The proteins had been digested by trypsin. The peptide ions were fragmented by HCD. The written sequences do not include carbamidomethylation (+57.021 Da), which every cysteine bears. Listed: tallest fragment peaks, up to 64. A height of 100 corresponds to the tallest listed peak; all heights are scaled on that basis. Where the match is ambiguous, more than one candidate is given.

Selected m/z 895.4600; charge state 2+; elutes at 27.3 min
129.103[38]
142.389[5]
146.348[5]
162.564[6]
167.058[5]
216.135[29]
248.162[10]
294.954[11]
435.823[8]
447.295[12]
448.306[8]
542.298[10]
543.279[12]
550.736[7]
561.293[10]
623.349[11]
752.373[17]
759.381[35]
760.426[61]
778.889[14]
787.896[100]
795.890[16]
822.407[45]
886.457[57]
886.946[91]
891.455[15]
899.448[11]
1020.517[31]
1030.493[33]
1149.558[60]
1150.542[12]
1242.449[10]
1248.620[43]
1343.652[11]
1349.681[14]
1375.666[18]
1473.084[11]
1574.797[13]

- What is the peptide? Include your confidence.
    SKGPATVEEMPSETKAK	99%

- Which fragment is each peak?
  y1-H2O at 129.103, b2 at 216.135, y4 at 447.295, b6 at 542.298, int PSETK at 543.279, b7-H2O at 623.349, y14^2+ at 759.381, y7 at 760.426, y15-H2O^2+ at 778.889, y15^2+ at 787.896, b16^2+ at 822.407, p-H2O^2+ at 886.457, p-NH3^2+ at 886.946, y8 at 891.455, b9 at 899.448, y9 at 1020.517, b10 at 1030.493, y10 at 1149.558, y11 at 1248.620, y12 at 1349.681, y15 at 1574.797

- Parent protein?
  PDZ domain-containing protein GIPC2 (GIPC2, Q8TF65), residues 229 to 245.

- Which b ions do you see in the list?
  b2, b6, b9, b10 and b16.